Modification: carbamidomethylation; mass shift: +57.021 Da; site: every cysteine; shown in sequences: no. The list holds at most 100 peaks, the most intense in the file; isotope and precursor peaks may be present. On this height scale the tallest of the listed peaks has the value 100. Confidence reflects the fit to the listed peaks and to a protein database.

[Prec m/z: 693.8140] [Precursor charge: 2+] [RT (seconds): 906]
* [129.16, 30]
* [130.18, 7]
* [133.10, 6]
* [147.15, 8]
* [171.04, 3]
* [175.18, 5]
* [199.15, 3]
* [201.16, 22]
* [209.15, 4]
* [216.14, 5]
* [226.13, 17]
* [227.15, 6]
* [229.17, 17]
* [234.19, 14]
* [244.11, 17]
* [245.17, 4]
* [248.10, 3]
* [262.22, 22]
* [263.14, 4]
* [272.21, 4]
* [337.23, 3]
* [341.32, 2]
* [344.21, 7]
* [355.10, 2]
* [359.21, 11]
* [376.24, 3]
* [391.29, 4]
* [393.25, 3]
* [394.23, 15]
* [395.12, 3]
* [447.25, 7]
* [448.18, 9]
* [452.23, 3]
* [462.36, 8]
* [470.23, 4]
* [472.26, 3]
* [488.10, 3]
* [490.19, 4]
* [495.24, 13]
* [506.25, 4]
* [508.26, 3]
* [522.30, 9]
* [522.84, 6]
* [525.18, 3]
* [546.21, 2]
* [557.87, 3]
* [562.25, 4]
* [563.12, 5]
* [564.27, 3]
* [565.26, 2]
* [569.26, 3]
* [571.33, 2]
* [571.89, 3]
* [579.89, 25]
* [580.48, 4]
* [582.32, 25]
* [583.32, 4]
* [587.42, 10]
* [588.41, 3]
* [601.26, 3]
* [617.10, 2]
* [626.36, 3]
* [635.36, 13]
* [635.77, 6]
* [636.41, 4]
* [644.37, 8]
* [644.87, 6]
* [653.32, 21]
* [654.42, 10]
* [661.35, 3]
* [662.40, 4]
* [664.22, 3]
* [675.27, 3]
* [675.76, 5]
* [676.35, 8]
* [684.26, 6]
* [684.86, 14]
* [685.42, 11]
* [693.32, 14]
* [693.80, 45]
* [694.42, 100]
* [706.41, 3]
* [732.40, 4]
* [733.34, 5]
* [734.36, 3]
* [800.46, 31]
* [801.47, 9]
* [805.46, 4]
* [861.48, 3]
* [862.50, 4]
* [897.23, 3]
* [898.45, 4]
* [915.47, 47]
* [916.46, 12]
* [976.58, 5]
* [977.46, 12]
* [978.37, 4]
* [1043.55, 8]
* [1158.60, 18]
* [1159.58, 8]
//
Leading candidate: VEDKDFASTCSK (confidence 0.99)
PTMs: only the fixed ones; Monoisotopic mass: 1385.6133 Da; Precursor mass error: +0.1 ppm; Explained intensity: 47%; Bonds covered: 11 of 11; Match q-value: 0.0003
Ions assigned: {"129.16": "y1-H2O", "147.15": "y1", "201.16": "a2", "216.14": "y2-H2O", "229.17": "b2", "234.19": "y2", "344.21": "b3", "376.24": "y3-H2O", "394.23": "y3", "395.12": "y3 iso1", "472.26": "b4", "495.24": "y4", "522.30": "y9(2+)", "569.26": "b5-H2O", "579.89": "y10(2+)", "582.32": "y5", "583.32": "y5 iso1", "587.42": "b5", "588.41": "b5 iso1", "635.36": "y6-H2O or y11-H2O(2+)", "644.37": "y11(2+)", "653.32": "y6", "654.42": "y6 iso1", "684.86": "precursor-H2O(2+)", "706.41": "a6", "734.36": "b6", "800.46": "y7", "801.47": "y7 iso1", "805.46": "b7", "898.45": "y8-NH3", "915.47": "y8", "916.46": "y8 iso1", "1043.55": "y9", "1158.60": "y10", "1159.58": "y10 iso1"}

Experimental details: Sample: Mus musculus. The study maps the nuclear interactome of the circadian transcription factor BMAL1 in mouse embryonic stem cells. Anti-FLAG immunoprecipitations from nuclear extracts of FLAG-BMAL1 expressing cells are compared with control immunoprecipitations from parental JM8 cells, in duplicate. Recorded for this sample: strain: embryonic stem cells; material: nuclear extract; genotype: FLAG-BMAL1 expressing; treatment: anti-FLAG immunoprecipitation; extract: anti-FLAG pull-down, on-bead tryptic digest. The proteins had been digested by trypsin. Fragment spectra were generated by HCD and measured on LTQ Orbitrap. Low-resolution MS/MS; allow 0.5 m/z on fragment masses.